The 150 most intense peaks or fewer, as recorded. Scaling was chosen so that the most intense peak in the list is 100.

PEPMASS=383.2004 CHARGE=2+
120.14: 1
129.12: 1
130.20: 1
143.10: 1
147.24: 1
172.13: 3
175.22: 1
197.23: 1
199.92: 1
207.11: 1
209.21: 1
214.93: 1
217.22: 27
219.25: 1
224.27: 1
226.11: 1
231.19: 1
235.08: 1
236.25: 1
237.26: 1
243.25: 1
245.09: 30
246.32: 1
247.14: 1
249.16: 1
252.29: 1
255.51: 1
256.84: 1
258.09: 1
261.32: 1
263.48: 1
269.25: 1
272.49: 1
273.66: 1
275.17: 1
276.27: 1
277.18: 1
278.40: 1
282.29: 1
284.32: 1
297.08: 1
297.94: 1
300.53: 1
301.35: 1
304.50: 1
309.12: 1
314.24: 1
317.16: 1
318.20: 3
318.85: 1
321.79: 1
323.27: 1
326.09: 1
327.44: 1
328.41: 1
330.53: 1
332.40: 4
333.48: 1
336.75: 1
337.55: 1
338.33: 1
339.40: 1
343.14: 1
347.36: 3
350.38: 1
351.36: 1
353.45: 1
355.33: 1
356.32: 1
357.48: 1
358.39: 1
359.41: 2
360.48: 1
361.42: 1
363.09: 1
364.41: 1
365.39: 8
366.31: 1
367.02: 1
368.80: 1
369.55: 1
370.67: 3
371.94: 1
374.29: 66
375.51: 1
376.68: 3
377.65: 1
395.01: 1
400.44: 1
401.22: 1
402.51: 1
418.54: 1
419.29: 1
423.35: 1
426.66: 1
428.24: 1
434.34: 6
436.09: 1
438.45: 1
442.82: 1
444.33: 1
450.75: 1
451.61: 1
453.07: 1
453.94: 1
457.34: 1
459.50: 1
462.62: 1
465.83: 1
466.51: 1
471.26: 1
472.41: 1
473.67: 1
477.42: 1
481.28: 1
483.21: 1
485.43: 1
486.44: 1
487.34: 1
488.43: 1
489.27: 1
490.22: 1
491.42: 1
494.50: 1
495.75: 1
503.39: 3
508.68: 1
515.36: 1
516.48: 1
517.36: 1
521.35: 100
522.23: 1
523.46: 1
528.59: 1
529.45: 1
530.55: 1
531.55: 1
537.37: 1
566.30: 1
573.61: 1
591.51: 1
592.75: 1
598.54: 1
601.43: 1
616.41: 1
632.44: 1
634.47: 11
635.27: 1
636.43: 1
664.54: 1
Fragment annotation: 347.36 -> y3+, 434.34 -> y4+, 521.35 -> y5+, 634.47 -> y6+, 245.09 -> b2+, 332.40 -> b3+, 503.39 -> y5-H2O+, 217.22 -> a2+, 374.29 -> prec-H2O++, 522.23 -> y5+ 13C, 635.27 -> y6+ 13C
Peptide matches: {"MLSSATR": "99%"}
Formula: C30H56N10O11S | Theoretical neutral mass: 764.3851 Da | Mass error: +1.5 ppm | Neutral mass: 764.386 Da | Order not fixed by the main ion series: A5-R7

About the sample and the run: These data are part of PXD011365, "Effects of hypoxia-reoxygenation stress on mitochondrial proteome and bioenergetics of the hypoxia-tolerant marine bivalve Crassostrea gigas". Sample origin: Magallana gigas. Recorded for this sample: material: gill mitochondria. Digestion: trypsin. Acquired with CID fragmentation. Fragments were measured at unit resolution, so match them within 0.5 m/z.